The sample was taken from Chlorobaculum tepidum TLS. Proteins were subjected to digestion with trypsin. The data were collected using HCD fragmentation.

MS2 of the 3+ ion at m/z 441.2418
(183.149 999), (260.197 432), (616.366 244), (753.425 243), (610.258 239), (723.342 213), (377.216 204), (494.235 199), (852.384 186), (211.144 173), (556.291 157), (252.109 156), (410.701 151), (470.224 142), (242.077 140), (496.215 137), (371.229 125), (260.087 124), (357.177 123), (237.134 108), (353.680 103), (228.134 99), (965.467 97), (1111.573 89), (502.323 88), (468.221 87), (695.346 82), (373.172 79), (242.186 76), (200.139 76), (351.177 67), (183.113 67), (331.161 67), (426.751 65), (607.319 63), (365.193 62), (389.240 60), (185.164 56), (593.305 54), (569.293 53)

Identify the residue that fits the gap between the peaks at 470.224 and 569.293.
Measured gap 99.069 versus residue mass 99.068: a match to valine (V).

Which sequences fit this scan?
PIGSDVHNIELK (confident)

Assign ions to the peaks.
a2+ = 183.149, internal NI-CO = 200.139, b2+ = 211.144, internal NI = 228.134, internal VH = 237.134, internal GSD-H2O = 242.077, y2-H2O+ = 242.186, internal HN = 252.109, internal GSD = 260.087, y2+ = 260.197, internal VHN = 351.177, b7++ = 353.680, internal NIE = 357.177, internal HNI = 365.193, y3-H2O+ = 371.229, internal IGSD = 373.172, y6++ = 377.216, y3+ = 389.240, b8++ = 410.701, y7++ = 426.751, b5+ = 470.224, internal HNIE = 494.235, y4+ = 502.323, y10++ = 556.291, b6+ = 569.293, y5+ = 616.366, y6+ = 753.425, y10+ = 1111.573